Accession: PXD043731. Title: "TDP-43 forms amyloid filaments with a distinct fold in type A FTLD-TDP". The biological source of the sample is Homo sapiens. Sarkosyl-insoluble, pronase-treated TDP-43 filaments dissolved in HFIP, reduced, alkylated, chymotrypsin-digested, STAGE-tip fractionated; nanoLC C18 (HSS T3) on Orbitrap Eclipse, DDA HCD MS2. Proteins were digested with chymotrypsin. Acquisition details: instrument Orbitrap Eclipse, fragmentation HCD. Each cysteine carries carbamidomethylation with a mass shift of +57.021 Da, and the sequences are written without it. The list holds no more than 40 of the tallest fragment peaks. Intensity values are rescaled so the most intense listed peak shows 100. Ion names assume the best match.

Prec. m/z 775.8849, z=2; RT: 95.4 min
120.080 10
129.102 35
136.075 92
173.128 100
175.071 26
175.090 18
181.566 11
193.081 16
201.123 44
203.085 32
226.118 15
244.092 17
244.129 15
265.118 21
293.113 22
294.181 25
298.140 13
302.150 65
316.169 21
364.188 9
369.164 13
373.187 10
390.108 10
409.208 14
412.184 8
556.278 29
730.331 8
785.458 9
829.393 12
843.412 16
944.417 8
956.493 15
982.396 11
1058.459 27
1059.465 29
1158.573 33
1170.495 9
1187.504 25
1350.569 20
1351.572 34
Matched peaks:
193.081,y2
203.085,b2
316.169,b3
785.458,b7
1158.573,b10
175.071,y2-H2O
175.090,a2
ID: AMIIDKLEEDISSS
Probability correct: 90%
Molecular formula: C65H111N15O26S | Theoretical neutral mass: 1549.7545 Da | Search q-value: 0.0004 | Species: Homo sapiens | Precursor neutral mass: 1549.755 Da | Termini: one end was not made by the enzyme